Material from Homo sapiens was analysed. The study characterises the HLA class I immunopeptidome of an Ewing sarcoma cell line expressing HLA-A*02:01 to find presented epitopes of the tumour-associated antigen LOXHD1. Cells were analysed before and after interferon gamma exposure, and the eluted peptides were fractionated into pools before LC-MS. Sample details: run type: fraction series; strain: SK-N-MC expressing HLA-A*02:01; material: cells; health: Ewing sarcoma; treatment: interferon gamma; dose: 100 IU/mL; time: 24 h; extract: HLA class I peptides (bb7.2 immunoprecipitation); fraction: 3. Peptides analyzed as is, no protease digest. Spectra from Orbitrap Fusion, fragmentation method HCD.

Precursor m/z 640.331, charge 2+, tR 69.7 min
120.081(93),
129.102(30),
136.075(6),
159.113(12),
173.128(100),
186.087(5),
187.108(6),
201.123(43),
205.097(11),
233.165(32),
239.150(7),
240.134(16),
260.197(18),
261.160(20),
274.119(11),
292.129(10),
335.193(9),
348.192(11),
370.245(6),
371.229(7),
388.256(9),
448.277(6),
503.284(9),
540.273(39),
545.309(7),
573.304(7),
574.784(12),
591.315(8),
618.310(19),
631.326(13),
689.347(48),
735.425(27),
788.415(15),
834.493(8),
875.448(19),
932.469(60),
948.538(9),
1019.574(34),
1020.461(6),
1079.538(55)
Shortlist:
- SLFGSVADDQKL: very strong, 99%
Modified residues: none
Formula: C56H90N14O20
Bonds covered: 10 of 11
Precursor neutral mass: 1278.647 Da
Order taken from the database: S1-L2
Annotation: 260.197 y2; 388.256 y3; 503.284 y4; 618.310 y5; 689.347 y6; 788.415 y7; 875.448 y8; 932.469 y9; 1079.538 y10; 540.273 y10 2+; 201.123 b2; 348.192 b3; 591.315 b6; 1020.461 b10; 574.784 b11 2+; 370.245 y3-H2O; 371.229 y3-NH3; 573.304 b6-H2O; 173.128 a2; 631.326 precursor-H2O 2+; 159.113 internal-SV-CO; 187.108 internal-SV; 205.097 internal-FG; 274.119 internal-FGS-H2O; 292.129 internal-FGS; 120.081 imm F
Probably co-isolated: FLANVSTVLTSK [z=2] - 261.160 b2; 335.193 y3; 448.277 y4; 545.309 b5; 735.425 y7; 834.493 y8; 948.538 y9; 1019.574 y10